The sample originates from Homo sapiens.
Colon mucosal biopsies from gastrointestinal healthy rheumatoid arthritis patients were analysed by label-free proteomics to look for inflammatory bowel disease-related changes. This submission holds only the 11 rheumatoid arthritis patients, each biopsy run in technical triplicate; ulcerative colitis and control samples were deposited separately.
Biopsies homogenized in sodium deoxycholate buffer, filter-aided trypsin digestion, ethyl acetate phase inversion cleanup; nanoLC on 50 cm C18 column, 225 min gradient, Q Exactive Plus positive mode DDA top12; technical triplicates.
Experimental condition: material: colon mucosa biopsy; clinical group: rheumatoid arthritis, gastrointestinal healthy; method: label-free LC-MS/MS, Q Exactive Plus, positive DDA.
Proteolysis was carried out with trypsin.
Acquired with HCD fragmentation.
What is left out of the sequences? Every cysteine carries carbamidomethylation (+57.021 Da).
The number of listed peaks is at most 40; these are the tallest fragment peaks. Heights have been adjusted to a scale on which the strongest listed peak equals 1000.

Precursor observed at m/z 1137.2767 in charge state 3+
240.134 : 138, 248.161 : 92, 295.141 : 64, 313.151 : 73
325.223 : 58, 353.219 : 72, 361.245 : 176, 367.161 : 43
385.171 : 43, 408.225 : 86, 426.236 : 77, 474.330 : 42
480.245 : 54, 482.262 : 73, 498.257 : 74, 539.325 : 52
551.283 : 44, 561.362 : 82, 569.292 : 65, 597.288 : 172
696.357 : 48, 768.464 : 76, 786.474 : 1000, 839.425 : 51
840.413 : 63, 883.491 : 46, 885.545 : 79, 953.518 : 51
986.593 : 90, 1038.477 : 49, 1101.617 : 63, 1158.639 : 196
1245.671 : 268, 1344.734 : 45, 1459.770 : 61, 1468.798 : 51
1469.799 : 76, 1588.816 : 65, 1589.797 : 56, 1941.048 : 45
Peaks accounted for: 248.161 (y2), 361.245 (y3), 474.330 (y4), 561.362 (y5), 786.474 (y7), 885.545 (y8), 986.593 (y9), 1101.617 (y10), 1158.639 (y11), 1245.671 (y12), 1344.734 (y13), 1459.770 (y14), 1588.816 (y15), 1468.798 (b15), 768.464 (y7-H2O), 385.171 (b4-H2O), 498.257 (b5-H2O), 569.292 (b6-H2O), 839.425 (b9-H2O), 840.413 (b9-NH3), 240.134 (int. PAA), 295.141 (int. PQS-H2O), 313.151 (int. PQS), 353.219 (int. LPAA), 426.236 (int. TVPQ), 482.262 (int. PAAIE), 597.288 (int. PAAIED), 1469.799 (b15 M+1)
Candidate sequences:
1. EATTLANGVLASLNLPAAIEDVSGDTVPQSILTK as its M+1 isotope - medium, 70%
2. EATTLAN(+0.98)GVLASLNLPAAIEDVSGDTVPQSILTK - very low, 10%
3. EATTLANGVLASLN(+0.98)LPAAIEDVSGDTVPQSILTK - very low, 10%
Taxon: Homo sapiens; Observed mass: 3408.808 Da (M+1 peak)